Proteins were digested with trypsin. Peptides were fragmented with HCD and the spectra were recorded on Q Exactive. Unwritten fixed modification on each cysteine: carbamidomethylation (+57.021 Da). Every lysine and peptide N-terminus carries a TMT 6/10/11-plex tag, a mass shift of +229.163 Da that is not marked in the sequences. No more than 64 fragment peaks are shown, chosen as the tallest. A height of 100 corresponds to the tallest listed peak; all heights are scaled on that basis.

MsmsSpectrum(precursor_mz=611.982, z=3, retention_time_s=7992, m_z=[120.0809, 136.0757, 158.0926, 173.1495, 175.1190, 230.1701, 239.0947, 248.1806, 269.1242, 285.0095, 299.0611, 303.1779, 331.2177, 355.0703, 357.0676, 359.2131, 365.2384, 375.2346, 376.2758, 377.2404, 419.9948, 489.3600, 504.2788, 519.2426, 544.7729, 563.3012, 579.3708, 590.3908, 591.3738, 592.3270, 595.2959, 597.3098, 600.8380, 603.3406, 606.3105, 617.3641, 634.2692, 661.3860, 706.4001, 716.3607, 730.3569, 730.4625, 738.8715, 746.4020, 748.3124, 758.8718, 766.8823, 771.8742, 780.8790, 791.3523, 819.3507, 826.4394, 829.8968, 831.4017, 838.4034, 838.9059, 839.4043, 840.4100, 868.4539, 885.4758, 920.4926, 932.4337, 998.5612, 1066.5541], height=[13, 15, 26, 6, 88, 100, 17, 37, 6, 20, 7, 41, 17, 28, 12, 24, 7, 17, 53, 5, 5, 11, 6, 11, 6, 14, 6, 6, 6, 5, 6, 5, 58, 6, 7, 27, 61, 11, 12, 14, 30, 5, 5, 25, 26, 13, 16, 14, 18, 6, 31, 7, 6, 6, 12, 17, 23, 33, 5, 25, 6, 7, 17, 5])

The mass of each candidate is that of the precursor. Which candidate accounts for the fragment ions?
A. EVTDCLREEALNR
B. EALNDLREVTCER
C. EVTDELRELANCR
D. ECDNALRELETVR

D: ECDNALRELETVR. Count the b and y ions that match: 2 for A, 3 for B, 2 for C and 15 for D.

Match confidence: 0.99
Marked peaks:
230.1701	cleaved tag
175.1190	y1
634.2692	b3
600.8380	y10 2+
819.3507	b5
730.3569	b10 2+
617.3641	y5
748.3124	b4
158.0926	y1-NH3
746.4020	y6
885.4758	y7-NH3
359.2131	b1
780.8790	b11 2+
331.2177	a1
375.2346	y3
998.5612	y8-NH3
771.8742	b11-H2O 2+
519.2426	b2
932.4337	b6
606.3105	parent-NH3 3+
544.7729	b7 2+
504.2788	y4
791.3523	a5
592.3270	y10-NH3 2+